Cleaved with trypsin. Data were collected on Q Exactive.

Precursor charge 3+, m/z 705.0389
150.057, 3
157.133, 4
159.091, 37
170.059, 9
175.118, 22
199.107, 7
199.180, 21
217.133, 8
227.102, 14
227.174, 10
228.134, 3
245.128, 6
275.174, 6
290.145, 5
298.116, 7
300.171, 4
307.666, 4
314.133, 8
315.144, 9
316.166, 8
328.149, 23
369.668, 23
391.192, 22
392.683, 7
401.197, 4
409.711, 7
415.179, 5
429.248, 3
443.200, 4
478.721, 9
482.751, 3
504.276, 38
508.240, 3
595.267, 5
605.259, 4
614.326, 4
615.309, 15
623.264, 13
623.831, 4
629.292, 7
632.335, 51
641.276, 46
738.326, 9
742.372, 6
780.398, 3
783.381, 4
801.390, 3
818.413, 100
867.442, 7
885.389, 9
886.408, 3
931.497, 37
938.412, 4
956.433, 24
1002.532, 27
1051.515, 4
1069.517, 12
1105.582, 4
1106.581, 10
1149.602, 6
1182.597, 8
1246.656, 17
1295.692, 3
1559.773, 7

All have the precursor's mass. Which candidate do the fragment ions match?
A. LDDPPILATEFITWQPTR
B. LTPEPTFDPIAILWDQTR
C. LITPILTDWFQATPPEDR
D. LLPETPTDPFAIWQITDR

D; LLPETPTDPFAIWQITDR.

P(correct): 0.99
Peak annotations: 159.091: imm. W; 175.118: y1; 199.107: int(TP); 199.180: a2; 217.133: int(PF-28); 227.102: int(PE); 227.174: b2; 245.128: int(PF); 290.145: y2; 300.171: int(IW); 307.666: y5-18^2; 314.133: int(PTD); 315.144: int(WQ); 316.166: int(PFA); 328.149: int(PET); 391.192: y3; 401.197: y6-17^2; 409.711: y6^2; 415.179: int(TPTD); 429.248: int(PFAI); 504.276: y4; 614.326: y5-18; 615.309: y5-17; 623.831: y10^2; 629.292: int(PTDPFA); 632.335: y5; 641.276: int(PETPTD); 780.398: y13^2; 801.390: y6-17; 818.413: y6; 867.442: b8; 931.497: y7; 1002.532: y8; 1149.602: y9; 1182.597: b11; 1246.656: y10; 1295.692: b12; 1559.773: y13